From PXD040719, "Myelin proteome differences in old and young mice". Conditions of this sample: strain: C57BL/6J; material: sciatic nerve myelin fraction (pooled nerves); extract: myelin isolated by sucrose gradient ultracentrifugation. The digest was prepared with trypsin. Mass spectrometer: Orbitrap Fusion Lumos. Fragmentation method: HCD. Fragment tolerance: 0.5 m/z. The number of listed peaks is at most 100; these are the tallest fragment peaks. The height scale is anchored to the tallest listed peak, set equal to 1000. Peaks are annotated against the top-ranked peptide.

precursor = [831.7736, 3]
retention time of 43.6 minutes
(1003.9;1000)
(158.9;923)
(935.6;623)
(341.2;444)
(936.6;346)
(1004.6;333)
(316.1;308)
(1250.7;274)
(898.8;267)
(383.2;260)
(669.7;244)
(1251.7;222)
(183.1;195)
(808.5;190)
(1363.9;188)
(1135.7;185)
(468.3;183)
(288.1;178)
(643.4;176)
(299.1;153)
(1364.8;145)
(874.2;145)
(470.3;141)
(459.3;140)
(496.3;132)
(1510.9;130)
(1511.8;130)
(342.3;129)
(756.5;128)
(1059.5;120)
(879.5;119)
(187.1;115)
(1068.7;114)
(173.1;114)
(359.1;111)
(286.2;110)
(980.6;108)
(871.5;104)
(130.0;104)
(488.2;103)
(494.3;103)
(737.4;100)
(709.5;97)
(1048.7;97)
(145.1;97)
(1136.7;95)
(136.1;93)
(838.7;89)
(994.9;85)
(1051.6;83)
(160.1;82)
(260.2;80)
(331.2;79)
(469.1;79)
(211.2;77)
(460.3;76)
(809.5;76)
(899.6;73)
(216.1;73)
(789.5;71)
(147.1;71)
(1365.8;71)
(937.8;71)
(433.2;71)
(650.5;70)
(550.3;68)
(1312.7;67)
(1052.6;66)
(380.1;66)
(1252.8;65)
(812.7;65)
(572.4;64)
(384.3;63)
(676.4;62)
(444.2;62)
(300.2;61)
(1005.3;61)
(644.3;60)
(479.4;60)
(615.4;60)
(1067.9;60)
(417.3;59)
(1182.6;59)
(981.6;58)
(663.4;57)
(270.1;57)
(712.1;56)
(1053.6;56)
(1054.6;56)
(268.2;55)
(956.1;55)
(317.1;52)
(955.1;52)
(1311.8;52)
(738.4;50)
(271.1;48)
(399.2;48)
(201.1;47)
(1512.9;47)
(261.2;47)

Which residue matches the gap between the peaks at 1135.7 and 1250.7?
Gap of 115.0 observed, consistent with residue mass 115.0 for aspartate (D).

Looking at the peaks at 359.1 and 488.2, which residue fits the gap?
The observed gap, 129.1, agrees with the residue mass of glutamate (E), 129.0.

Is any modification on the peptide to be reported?
No reportable modification.

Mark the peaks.
145.1 = a2, 147.1 = y1, 158.9 = Imm-W, 173.1 = b2, 260.2 = y2, 341.2 = b3-H2O, 359.1 = b3, 459.3 = y4, 468.3 = y8²⁺, 470.3 = b4-H2O, 488.2 = b4, 572.4 = y5, 669.7 = y18³⁺, 709.5 = y6, 737.4 = b7-H2O, 738.4 = b7-H2O 13C, 808.5 = y21³⁺, 812.7 = y14²⁺, 838.7 = y7, 898.8 = y16²⁺, 935.6 = y8, 936.6 = y8 13C, 955.1 = y17²⁺, 1003.9 = y18²⁺, 1048.7 = y9, 1135.7 = y10, 1136.7 = y10 13C, 1250.7 = y11, 1251.7 = y11 13C, 1363.9 = y12, 1364.8 = y12 13C, 1510.9 = y13, 1511.8 = y13 13C

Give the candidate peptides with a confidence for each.
1. ATWEPIGDLFIDSLPEHIQAIK [near certain, 99%]

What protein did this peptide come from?
Dystrophin-related protein 2 (Drp2, Q05AA6), residues 255 to 276 (shared; other genes: 1).

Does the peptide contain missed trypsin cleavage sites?
The peptide contains none.

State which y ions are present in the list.
y1, y2, y4, y5, y6, y7, y8, y9, y10, y11, y12, y13, y14, y16, y17, y18 and y21.

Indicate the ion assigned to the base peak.
The peak at m/z 1003.9 is y18²⁺: the last 18 residues (PIGDLFIDSLPEHIQAIK), charge 2+.